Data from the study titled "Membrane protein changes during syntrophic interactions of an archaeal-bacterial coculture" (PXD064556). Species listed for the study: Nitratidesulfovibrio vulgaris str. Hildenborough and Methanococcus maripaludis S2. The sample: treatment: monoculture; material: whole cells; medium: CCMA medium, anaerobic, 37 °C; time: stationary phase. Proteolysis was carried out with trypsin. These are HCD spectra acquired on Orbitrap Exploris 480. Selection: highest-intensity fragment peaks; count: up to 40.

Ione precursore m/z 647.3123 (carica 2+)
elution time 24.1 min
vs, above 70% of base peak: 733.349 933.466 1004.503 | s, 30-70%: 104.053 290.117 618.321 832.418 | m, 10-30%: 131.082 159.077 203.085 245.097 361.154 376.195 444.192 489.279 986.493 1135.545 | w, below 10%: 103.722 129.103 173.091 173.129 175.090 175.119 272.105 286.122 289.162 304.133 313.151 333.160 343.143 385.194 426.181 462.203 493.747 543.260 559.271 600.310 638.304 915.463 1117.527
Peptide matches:
  SAMATVDELSGGR (99%)
PTMs: none | Calculated monoisotopic mass: 1292.6031 Da | Mass error: +5.4 ppm | Share of listed intensity explained: 95% | Protein match: 5,10-methylenetetrahydromethanopterin reductase (mer, Q6M159) | Location: 75-87 | Observed mass: 1292.610 Da | Specificity: one end was not made by the enzyme | Stretches of unproven order: S1-A2
Peak labels:
- imm M, 104.053
- a2, 131.082
- b2, 159.077
- int(AT), 173.091
- int(AM-28), 175.090
- y1, 175.119
- int(AM), 203.085
- b3-18, 272.105
- int(MAT-18), 286.122
- y3, 289.162
- b3, 290.117
- int(MAT), 304.133
- a4, 333.160
- b4-18, 343.143
- b4, 361.154
- y4, 376.195
- b5-18, 444.192
- b5, 462.203
- y5, 489.279
- y10-18^2, 493.747
- b6-18, 543.260
- y11-18^2, 559.271
- y6-18, 600.310
- y6, 618.321
- precursor-18^2, 638.304
- y7, 733.349
- y8, 832.418
- y9-18, 915.463
- y9, 933.466
- y10-18, 986.493
- y10, 1004.503
- y11-18, 1117.527
- y11, 1135.545